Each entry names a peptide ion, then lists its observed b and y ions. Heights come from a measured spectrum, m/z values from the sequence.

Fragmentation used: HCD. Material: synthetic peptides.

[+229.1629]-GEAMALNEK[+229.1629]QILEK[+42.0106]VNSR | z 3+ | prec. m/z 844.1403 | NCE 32
• 175.119,450 [y1]
• 262.151,150 [y2]
• 287.192,170 [b1]
• 376.194,270 [y3]
• 416.234,569 [b2]
• 475.262,180 [y4]
• 487.271,210 [b3]
• 618.312,260 [b4]
• 645.368,659 [y5]
• 689.349,450 [b5]
• 701.892,679 [b9++]
• 743.451,829 [y10++]
• 765.921,909 [b10++]
• 774.410,260 [y6]
• 802.433,280 [b6]
• 807.972,220 [y11++]
• 822.463,999 [b11++]
• 864.994,380 [y12++]
• 879.005,519 [b12++]
• 887.495,529 [y7]
• 916.476,150 [b7]
• 921.536,140 [y13++]
• 943.526,669 [b13++]
• 957.055,190 [y14++]
• 1000.579,270 [y8]
• 1022.575,80 [y15++]
• 1028.579,320 [b14++]
• 1045.519,240 [b8]
• 1058.093,210 [y16++]
• 1078.114,150 [b15++]
• 1128.637,210 [y9]
• 1135.135,110 [b16++]
• 1178.651,360 [b17++]

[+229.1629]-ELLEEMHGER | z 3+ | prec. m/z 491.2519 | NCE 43
• 175.119,490 [y1]
• 249.625,430 [y4++]
• 304.162,50 [y2]
• 315.145,30 [y5++]
• 359.213,999 [b1]
• 361.183,709 [y3]
• 472.297,919 [b2]
• 498.242,400 [y4]
• 585.381,400 [b3]
• 629.282,120 [y5]
• 714.424,290 [b4]
• 758.325,60 [y6]
• 843.466,140 [b5]
• 887.368,40 [y7]
• 1000.452,10 [y8]

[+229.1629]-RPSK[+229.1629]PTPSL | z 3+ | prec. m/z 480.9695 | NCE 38
• 132.102,180 [y1]
• 193.639,190 [b1++]
• 219.134,240 [y2]
• 242.166,20 [b2++]
• 285.682,50 [b3++]
• 316.187,999 [y3]
• 386.271,180 [b1]
• 417.234,80 [y4]
• 464.311,500 [b4++]
• 512.837,60 [b5++]
• 514.287,80 [y5]
• 528.319,60 [y8++]
• 563.361,400 [b6++]
• 570.356,60 [b3]
• 655.403,120 [b8++]
• 1055.630,50 [y8]

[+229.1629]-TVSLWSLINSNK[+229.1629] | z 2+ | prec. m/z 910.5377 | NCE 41
• 331.218,709 [b1]
• 376.276,340 [y1]
• 430.286,450 [b2]
• 490.319,210 [y2]
• 517.318,999 [b3]
• 577.351,290 [y3]
• 630.402,589 [b4]
• 691.394,400 [y4]
• 804.478,230 [y5]
• 816.482,300 [b5]
• 903.514,430 [b6]
• 917.562,110 [y6]
• 1004.594,180 [y7]
• 1016.598,150 [b7]
• 1129.682,70 [b8]
• 1190.673,110 [y8]
• 1243.725,40 [b9]
• 1303.757,30 [y9]
• 1390.789,40 [y10]
• 1489.858,10 [y11]

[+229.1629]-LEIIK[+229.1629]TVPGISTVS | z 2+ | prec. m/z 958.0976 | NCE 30
• 205.118,30 [y2]
• 343.254,90 [b1]
• 393.198,20 [y4]
• 472.297,120 [b2]
• 585.381,90 [b3]
• 628.423,999 [b7++]
• 660.356,549 [y7]
• 676.950,40 [b8++]
• 698.465,90 [b4]
• 705.460,210 [b9++]
• 759.425,40 [y8]
• 762.002,549 [b10++]
• 805.518,320 [b11++]
• 856.042,490 [b12++]
• 905.576,519 [b13++]
• 1055.723,50 [b5]
• 1156.771,90 [b6]
• 1217.730,20 [y10]
• 1255.839,260 [b7]
• 1330.814,20 [y11]
• 1443.898,10 [y12]
• 1522.997,10 [b10]

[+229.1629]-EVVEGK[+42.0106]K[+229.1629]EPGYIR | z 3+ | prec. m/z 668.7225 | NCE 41
• 175.119,659 [y1]
• 288.203,70 [y2]
• 359.213,659 [b1]
• 458.281,539 [b2]
• 508.288,40 [y4]
• 546.324,50 [y7++]
• 557.350,290 [b3]
• 605.341,999 [y5]
• 631.377,40 [y8++]
• 635.892,280 [b7++]
• 659.888,200 [y9++]
• 686.392,450 [b4]
• 700.414,380 [b8++]
• 724.409,100 [y10++]
• 734.383,90 [y6]
• 743.414,120 [b5]
• 748.940,40 [b9++]
• 773.943,100 [y11++]
• 777.451,260 [b10++]
• 823.477,130 [y12++]
• 858.982,110 [b11++]
• 913.519,120 [b6]
• 915.524,80 [b12++]
• 1091.641,30 [y7]
• 1318.768,70 [y9]
• 1447.811,50 [y10]

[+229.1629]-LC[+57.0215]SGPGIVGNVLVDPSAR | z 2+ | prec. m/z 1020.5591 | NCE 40
• 175.119,180 [y1]
• 246.156,20 [y2]
• 343.254,130 [b1]
• 430.241,999 [y4]
• 503.285,90 [b2]
• 545.268,10 [y5]
• 590.317,60 [b3]
• 647.338,70 [b4]
• 801.413,120 [b6]
• 914.497,100 [b7]
• 1013.565,50 [b8]
• 1027.553,20 [y10]
• 1070.587,30 [b9]
• 1126.621,10 [y11]
• 1184.630,70 [b10]
• 1283.698,30 [b11]
• 1393.780,10 [y14]
• 1450.801,10 [y15]
• 1610.877,20 [b14]

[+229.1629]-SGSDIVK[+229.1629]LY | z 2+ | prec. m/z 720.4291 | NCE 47
• 317.202,70 [b1]
• 374.224,30 [b2]
• 461.256,40 [b3]
• 573.350,30 [b7++]
• 576.283,999 [b4]
• 652.423,70 [y3]
• 689.367,240 [b5]
• 751.492,30 [y4]
• 788.435,110 [b6]
• 864.576,20 [y5]

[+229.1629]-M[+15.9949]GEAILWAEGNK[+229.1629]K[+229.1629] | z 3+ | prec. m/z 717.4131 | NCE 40
• 367.270,130 [y2++]
• 376.276,879 [y1]
• 377.206,160 [b1]
• 424.292,140 [y3++]
• 434.227,40 [b2]
• 452.803,999 [y4++]
• 517.324,360 [y5++]
• 552.843,460 [y6++]
• 563.270,230 [b3]
• 634.307,500 [b4]
• 645.882,689 [y7++]
• 702.424,480 [y8++]
• 733.534,230 [y2]
• 747.391,390 [b5]
• 758.966,150 [y9++]
• 794.485,210 [y10++]
• 847.577,160 [y3]
• 859.006,80 [y11++]
• 860.475,310 [b6]
• 887.517,390 [y12++]
• 904.598,779 [y4]
• 1033.641,629 [y5]
• 1104.678,959 [y6]
• 1117.591,60 [b8]
• 1290.757,569 [y7]
• 1403.841,270 [y8]
• 1516.925,40 [y9]
• 1587.962,20 [y10]
• 1774.026,150 [y12]

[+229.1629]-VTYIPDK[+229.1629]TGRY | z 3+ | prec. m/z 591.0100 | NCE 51
• 182.081,20 [y1]
• 329.239,639 [b1]
• 338.182,40 [y2]
• 395.204,80 [y3]
• 427.258,30 [y5++]
• 430.286,999 [b2]
• 496.251,70 [y4]
• 593.350,430 [b3]
• 706.434,90 [b4]
• 853.509,80 [y5]
• 918.513,20 [b6]
• 1065.589,70 [y7]

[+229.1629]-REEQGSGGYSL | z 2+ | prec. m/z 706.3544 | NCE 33
• 132.102,170 [y1]
• 219.134,729 [y2]
• 382.197,60 [y3]
• 386.271,90 [b1]
• 415.222,70 [b5++]
• 439.219,10 [y4]
• 458.738,90 [b6++]
• 487.249,140 [b7++]
• 496.240,20 [y5]
• 515.314,80 [b2]
• 515.759,739 [b8++]
• 597.291,999 [b9++]
• 640.294,20 [y7]
• 640.807,909 [b10++]
• 644.357,170 [b3]
• 768.352,40 [y8]
• 772.415,90 [b4]
• 829.437,40 [b5]
• 916.469,50 [b6]
• 973.490,70 [b7]
• 1030.511,300 [b8]
• 1193.575,140 [b9]
• 1280.607,20 [b10]